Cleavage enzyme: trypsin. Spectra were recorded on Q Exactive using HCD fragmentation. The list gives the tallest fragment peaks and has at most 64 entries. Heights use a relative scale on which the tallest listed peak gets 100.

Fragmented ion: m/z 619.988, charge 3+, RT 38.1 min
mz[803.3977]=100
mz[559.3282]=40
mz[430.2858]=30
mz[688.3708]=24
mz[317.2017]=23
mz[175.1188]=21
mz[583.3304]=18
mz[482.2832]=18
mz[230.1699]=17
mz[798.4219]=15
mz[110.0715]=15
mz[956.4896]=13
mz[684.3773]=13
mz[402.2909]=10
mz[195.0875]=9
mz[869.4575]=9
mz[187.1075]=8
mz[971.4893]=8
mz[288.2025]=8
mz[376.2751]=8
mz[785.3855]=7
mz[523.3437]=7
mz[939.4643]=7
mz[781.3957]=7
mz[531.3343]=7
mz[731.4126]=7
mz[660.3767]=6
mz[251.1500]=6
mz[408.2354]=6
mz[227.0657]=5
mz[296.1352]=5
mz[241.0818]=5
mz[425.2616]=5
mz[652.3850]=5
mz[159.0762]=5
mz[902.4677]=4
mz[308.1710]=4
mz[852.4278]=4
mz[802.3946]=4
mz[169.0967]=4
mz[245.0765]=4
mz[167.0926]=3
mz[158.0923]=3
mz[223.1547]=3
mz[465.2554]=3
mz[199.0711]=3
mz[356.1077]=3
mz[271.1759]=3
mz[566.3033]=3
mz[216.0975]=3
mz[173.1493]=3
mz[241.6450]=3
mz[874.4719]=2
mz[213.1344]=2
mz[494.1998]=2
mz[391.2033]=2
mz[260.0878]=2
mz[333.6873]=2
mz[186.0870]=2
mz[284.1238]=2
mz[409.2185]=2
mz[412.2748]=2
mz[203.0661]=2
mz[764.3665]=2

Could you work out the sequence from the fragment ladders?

The 3+ precursor at m/z 619.988 corresponds to a neutral mass of 1856.942 Da.

y ladder as read from the C-terminus, with water plus a proton (19.018) as the base:
y1 175.1188: +156.1010 = R
y2 288.2025: +113.0837 = L/I
y3 425.2616: +137.0591 = H
y4 482.2832: +57.0216 = G
y5 583.3304: +101.0472 = T
y6 684.3773: +101.0469 = T
y7 798.4219: +114.0446 = N
y8 869.4575: +71.0356 = A
y9 956.4896: +87.0321 = S
From the final y ion to the full peptide (MH+): 901.46 = a stretch of undetermined residues

b series, N-terminal end first, starting from the mass of a proton (1.007):
b1 317.2017: +316.1944 = S with the terminal +229.16
b2 430.2858: +113.0841 = L/I
b3 559.3282: +129.0424 = E
b4 688.3708: +129.0426 = E
b5 803.3977: +115.0269 = D
b6 902.4677: +99.0700 = V

The peptide assignment is [+229.1629]-SIEEDVSANTTGHLR, for which the calculated mass is 1856.943 Da. The ladders do not distinguish L from I.

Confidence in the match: very strong, 99%
Fragment ions:
y1 +R: 175.1188
y2 +L: 288.2025
y3 +H: 425.2616
y3 2+: 213.1344
y4 +G: 482.2832
y4 2+: 241.6450
y5 +T: 583.3304
y6 +T: 684.3773
y7 +N: 798.4219
y8 +A: 869.4575
y9 +S: 956.4896
b1 +[+229.1629]-S: 317.2017
b2 +I: 430.2858
b3 +E: 559.3282
b4 +E: 688.3708
b5 +D: 803.3977
b6 +V: 902.4677
y1-NH3: 158.0923
y2-NH3: 271.1759
y3-NH3: 408.2354
y4-NH3: 465.2554
y5-NH3: 566.3033
y6-H2O 2+: 333.6873
y7-NH3: 781.3957
y7-NH3 2+: 391.2033
y8-NH3: 852.4278
y9-NH3: 939.4643
b2-H2O: 412.2748
b5-H2O: 785.3855
b7-H2O: 971.4893
a2: 402.2909
a3: 531.3343
a4: 660.3767
a6: 874.4719
internal-SA: 159.0762
internal-GH-CO: 167.0926
internal-VS-H2O: 169.0967
internal-AN: 186.0870
internal-VS: 187.1075
internal-GH: 195.0875
internal-NT: 216.0975
internal-HL-CO: 223.1547
internal-ED-H2O: 227.0657
internal-ED: 245.0765
internal-HL: 251.1500
internal-TGH: 296.1352
internal-GHL: 308.1710
internal-TGHL: 409.2185
immonium H: 110.0715
tag ion: 230.1699